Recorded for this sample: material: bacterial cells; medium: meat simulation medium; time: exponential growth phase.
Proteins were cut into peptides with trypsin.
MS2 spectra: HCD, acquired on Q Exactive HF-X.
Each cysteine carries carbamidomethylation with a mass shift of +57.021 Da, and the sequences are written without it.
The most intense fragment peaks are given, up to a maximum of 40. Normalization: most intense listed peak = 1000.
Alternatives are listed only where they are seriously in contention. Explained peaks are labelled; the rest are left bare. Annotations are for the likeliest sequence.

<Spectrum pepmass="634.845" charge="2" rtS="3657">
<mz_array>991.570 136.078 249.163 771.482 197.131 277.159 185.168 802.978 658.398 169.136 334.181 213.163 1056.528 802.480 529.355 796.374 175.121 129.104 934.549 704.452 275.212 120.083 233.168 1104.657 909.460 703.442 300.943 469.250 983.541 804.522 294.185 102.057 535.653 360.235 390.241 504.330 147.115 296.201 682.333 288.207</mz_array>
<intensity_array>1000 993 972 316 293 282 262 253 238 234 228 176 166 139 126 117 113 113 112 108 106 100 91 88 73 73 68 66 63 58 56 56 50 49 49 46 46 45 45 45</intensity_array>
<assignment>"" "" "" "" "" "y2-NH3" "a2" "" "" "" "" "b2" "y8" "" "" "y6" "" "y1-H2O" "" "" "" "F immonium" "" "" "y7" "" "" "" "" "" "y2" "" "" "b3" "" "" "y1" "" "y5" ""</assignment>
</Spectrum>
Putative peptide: VLFINWSDFK
Probability: 0.99
Molecular formula: C63H89N13O15; Calculated mass: 1267.6601 Da; Explained intensity: 20%; Stretches of unproven order: V1-L2, W6-D8
Further peaks fit a co-eluting peptide: YLGYLEQLLR/2 at m/z 634.36, with 175.12 y1; 288.21 y2; 334.18 b3; 529.36 y4; 658.40 y5; 771.48 y6; 934.55 y7; 991.57 y8; 1104.66 y9